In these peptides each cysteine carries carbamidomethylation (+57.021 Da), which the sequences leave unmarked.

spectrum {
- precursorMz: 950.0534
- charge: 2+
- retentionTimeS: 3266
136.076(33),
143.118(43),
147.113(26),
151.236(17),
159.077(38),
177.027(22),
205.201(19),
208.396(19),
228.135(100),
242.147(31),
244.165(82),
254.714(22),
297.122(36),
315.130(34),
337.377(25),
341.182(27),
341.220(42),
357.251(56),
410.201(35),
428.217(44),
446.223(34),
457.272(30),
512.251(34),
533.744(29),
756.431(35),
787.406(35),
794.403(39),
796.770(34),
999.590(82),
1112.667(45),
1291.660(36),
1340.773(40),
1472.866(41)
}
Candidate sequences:
* SASSLLDLIWLETILPK (probable, 90%)
Calculated mass: 1898.0765 Da | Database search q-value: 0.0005 | Order not fixed by the main ion series: S1-A2, S3-L5, D7-L8, W10-I14
Marked peaks: 147.113 is y1, 159.077 is b2, 244.165 is y2, 315.130 is b4-H2O, 357.251 is y3, 428.217 is b5-H2O, 446.223 is b5, 787.406 is b8, 999.590 is y8, 1112.667 is y9, 1340.773 is y11

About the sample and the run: Sample source (organism): Sus scrofa domesticus. The sample: material: decellularized heart extracellular matrix hydrogel. The peptides result from digestion with trypsin. The peptide ions were fragmented by HCD; the mass spectrometer was Q Exactive HF.